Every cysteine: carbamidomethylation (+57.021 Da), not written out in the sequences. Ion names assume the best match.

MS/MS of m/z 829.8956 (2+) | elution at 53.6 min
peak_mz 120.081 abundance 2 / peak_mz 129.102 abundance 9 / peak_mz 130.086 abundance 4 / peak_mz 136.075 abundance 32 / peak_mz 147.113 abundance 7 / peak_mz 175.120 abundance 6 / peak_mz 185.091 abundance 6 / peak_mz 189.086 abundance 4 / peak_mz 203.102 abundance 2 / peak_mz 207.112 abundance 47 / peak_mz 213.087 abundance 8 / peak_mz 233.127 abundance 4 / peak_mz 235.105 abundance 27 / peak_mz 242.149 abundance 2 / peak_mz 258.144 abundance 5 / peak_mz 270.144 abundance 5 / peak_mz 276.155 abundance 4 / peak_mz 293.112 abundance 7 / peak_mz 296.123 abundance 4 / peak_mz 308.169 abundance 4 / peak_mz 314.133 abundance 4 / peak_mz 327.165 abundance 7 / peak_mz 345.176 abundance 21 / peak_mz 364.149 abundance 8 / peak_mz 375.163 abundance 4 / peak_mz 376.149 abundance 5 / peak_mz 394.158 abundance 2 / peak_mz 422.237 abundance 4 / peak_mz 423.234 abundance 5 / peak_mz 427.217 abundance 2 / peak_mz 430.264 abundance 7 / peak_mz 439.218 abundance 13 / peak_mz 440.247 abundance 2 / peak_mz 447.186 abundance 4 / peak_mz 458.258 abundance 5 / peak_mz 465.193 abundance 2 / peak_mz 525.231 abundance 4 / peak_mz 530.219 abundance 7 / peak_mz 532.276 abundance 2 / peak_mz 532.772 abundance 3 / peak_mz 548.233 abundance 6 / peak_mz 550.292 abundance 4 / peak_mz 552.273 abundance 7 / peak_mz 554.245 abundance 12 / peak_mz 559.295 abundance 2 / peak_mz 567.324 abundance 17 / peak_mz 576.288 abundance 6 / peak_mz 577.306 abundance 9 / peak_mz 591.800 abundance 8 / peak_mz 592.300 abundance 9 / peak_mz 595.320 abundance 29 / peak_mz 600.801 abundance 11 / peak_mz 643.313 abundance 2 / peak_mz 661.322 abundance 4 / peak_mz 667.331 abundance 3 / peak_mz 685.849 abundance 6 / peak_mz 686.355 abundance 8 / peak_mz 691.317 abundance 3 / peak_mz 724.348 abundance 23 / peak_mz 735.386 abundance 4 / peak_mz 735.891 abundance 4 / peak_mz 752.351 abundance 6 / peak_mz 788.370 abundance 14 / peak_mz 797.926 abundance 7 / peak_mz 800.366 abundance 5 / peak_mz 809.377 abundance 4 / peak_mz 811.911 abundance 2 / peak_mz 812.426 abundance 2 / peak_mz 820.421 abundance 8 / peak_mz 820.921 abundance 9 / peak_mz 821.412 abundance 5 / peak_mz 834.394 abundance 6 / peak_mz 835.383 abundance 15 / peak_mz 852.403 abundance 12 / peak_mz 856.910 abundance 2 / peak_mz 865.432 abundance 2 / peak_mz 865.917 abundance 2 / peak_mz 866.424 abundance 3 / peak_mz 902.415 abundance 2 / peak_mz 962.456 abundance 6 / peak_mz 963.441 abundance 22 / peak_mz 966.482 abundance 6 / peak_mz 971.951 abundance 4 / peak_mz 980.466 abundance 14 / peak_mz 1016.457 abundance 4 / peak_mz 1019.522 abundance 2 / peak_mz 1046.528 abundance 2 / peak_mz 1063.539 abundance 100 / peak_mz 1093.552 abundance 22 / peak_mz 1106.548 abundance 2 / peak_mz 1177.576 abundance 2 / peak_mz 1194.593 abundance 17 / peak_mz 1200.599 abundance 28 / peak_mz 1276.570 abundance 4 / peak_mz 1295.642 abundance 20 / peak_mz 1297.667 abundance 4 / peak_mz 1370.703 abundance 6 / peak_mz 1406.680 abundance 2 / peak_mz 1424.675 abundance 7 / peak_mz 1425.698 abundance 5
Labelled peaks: 129.102 -> y(1)-18, 130.086 -> y(1)-17, 136.075 -> Y immonium, 147.113 -> y(1), 185.091 -> int(TT-18), 203.102 -> int(TT), 207.112 -> a(2), 235.105 -> b(2), 242.149 -> int(LQ), 258.144 -> y(2)-18, 276.155 -> y(2), 293.112 -> int(YE), 364.149 -> b(3), 376.149 -> int(YET-18), 394.158 -> int(YET), 439.218 -> y(3), 447.186 -> b(4)-18, 465.193 -> b(4), 548.233 -> b(5)-18, 554.245 -> y(4), 661.322 -> b(6)-18, 667.331 -> y(5), 724.348 -> y(6), 834.394 -> y(7)-18, 835.383 -> y(7)-17, 852.403 -> y(7), 962.456 -> y(8)-18, 963.441 -> y(8)-17, 980.466 -> y(8), 1093.552 -> y(9), 1177.576 -> y(10)-17, 1194.593 -> y(10), 1295.642 -> y(11), 1406.680 -> y(12)-18, 1424.675 -> y(12)
Top candidate: AYETTLQQGLDYEK
Estimated confidence: confident, 99%
PTMs: none
Molecular formula: C73H111N17O27
Monoisotopic mass: 1657.7835 Da
Bonds covered: 12 of 13
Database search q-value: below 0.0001
From protein: Probable enoyl-CoA hydratase, mitochondrial (A0A7M7PYG9)
Position in protein: 250-263
Taxon: Nasonia vitripennis
Likely co-fragmented peptide: STVGIHPTIAEEFTR (2+), giving 175.120 -> y(1), 189.086 -> b(2), 345.176 -> b(4), 423.234 -> y(3), 458.258 -> b(5), 552.273 -> y(4), 595.320 -> b(6), 752.351 -> y(6), 966.482 -> y(8), 1063.539 -> y(9), 1200.599 -> y(10), 1370.703 -> y(12)

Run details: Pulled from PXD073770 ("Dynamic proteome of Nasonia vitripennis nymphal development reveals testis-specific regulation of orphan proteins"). Sample species: Nasonia vitripennis. For digestion, trypsin was used. MS/MS acquired on Q Exactive HF.